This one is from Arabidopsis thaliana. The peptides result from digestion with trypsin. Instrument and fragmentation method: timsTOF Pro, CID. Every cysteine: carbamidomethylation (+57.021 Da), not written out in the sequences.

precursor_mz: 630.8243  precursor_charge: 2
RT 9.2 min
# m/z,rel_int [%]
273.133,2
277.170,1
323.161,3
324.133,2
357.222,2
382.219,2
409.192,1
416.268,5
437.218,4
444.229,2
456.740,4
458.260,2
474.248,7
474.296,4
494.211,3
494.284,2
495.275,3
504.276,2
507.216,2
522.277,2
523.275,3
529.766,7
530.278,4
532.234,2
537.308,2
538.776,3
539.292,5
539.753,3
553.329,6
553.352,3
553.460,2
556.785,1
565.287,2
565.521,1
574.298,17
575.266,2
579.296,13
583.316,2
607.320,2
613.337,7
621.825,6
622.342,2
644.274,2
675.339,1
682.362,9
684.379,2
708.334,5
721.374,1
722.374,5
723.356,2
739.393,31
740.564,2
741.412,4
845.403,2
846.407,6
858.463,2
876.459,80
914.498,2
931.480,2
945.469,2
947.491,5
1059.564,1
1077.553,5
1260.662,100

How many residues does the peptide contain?
11 residues long.

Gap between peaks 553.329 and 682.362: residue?
gap=129.033; residue=glutamate (E); residue mass=129.043

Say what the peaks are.
| m/z | ion |
|---|---|
| 416.268 | y3 +LQR |
| 553.329 | y4 +H |
| 682.362 | y5 +E |
| 739.393 | y6 +G |
| 876.459 | y7 +H |
| 947.491 | y8 +A |
| 474.248 | y8++ |
| 538.776 | y9++ +E |
| 574.298 | y10++ +A |
| 522.277 | b5 |
| 579.296 | b6 +G |
| 708.334 | b7 +E |
| 845.403 | b8 +H |
| 721.374 | y6-H2O |
| 722.374 | y6-NH3 |
| 529.766 | y9-H2O++ |
| 565.287 | y10-H2O++ |
| 621.825 | p-H2O++ |
| 1260.662 | p |
| 324.133 | internal HGE |
| 437.218 | internal GEHL |

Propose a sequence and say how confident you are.
LAEAHGEHLQR
ID confidence: very high, 99%
Other possibilities: nothing close